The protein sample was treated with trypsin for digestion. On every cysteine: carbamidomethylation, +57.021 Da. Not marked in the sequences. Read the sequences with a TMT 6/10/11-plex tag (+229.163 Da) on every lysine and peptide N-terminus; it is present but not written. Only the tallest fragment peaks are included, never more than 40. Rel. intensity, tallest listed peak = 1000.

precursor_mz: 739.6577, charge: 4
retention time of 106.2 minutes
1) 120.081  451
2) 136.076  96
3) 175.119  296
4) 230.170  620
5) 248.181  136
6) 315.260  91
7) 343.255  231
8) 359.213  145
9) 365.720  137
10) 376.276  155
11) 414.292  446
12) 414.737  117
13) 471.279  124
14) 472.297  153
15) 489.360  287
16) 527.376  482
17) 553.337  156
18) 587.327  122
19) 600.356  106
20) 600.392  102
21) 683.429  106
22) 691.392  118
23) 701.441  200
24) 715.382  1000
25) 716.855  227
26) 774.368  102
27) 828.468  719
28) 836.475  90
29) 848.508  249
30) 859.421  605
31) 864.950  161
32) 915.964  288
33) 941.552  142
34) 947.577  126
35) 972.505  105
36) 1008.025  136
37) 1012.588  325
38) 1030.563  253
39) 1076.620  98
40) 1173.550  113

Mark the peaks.
y1 +R (175.119); y6++ (365.720); y12++ (716.855); y13++ +D (774.368); y15++ +GL (859.421); y16++ +L (915.964); y17++ +I (972.505); y18++ +A (1008.025); b1 +E (359.213); b2 +L (472.297); b3 +Q (600.356); b4 +D (715.382); b5 +I (828.468); b6 +I (941.552); b7 +A (1012.588); y10-NH3 (1173.550); intact tag (230.170)

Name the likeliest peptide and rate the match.
ELQDIIAILGLDELSEEDRQTVAR
Est. probability: 0.90